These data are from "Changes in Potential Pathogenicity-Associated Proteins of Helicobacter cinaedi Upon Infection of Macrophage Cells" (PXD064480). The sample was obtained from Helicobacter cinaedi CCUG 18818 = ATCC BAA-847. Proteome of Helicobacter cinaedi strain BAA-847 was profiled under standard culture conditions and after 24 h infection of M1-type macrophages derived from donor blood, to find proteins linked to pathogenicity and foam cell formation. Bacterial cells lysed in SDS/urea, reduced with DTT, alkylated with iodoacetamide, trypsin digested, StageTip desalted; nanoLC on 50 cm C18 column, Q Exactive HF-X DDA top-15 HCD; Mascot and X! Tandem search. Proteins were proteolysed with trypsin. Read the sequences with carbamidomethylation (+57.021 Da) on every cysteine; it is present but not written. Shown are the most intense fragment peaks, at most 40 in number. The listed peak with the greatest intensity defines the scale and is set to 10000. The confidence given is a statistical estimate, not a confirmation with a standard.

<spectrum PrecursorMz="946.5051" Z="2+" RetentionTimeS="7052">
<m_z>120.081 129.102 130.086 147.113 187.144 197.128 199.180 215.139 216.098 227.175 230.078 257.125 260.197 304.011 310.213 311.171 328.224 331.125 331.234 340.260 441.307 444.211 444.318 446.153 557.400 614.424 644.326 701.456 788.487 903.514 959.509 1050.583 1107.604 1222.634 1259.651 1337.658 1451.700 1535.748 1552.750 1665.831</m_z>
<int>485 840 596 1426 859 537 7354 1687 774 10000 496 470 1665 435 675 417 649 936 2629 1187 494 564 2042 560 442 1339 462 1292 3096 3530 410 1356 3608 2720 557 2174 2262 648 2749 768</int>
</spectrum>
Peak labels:
120.081 imm(F)
129.102 y1-H2O
130.086 y1-NH3
147.113 y1
187.144 int. LT-CO
197.128 int. LT-H2O
199.180 a2
215.139 int. LT
216.098 int. TN
227.175 b2
230.078 int. ND
260.197 y2
310.213 int. LLT-H2O
328.224 int. LLT
331.125 int. TND
331.234 y3
340.260 b3
441.307 b4
444.211 int. LTND
444.318 y4
446.153 int. TNDD
557.400 y5
614.424 y6
701.456 y7
788.487 y8
903.514 y9
1050.583 y10
1107.604 y11
1222.634 y12
1337.658 y13
1451.700 y14
1552.750 y15
1665.831 y16
Peptide call: ILLTNDDGFDSSGLLALK [99%]
Molecular formula: C84H138N20O29
Precursor error: +0.9 ppm
Organism: Helicobacter cinaedi
Residues whose order the peaks leave open: none